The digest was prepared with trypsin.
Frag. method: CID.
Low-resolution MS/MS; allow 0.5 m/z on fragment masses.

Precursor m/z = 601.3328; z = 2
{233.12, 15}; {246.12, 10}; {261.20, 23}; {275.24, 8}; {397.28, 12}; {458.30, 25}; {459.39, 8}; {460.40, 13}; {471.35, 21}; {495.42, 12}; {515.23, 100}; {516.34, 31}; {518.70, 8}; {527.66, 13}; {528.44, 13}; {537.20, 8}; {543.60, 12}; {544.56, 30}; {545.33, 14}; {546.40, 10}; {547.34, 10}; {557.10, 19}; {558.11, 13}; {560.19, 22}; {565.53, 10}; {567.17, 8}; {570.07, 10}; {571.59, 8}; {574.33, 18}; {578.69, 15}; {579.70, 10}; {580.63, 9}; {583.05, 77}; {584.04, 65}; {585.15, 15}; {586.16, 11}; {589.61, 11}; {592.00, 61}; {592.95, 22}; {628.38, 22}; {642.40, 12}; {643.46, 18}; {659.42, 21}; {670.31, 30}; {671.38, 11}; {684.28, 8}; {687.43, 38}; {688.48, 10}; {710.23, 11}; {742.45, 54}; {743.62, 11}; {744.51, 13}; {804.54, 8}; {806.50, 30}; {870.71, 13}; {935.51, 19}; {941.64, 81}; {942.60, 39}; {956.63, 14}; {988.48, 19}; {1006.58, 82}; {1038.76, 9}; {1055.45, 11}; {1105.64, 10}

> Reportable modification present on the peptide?
None.

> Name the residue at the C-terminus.
That is lysine (K).

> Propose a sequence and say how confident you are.
  LFAQNIGPDVK, probability 0.99

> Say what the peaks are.
246.12 → y2 +VK
458.30 → y4 +PD
515.23 → y5 +G
628.38 → y6 +I
742.45 → y7 +N
941.64 → y9 +AQ
471.35 → y9++
261.20 → b2 +LF
460.40 → b4 +AQ
574.33 → b5 +N
687.43 → b6 +I
744.51 → b7 +G
956.63 → b9 +PD
1055.45 → b10 +V
670.31 → b6-NH3
233.12 → a2
659.42 → a6
592.00 → p-H2O++
459.39 → y4 13C
516.34 → y5 13C
671.38 → b6-NH3 13C
688.48 → b6 13C
743.62 → y7 13C
942.60 → y9 13C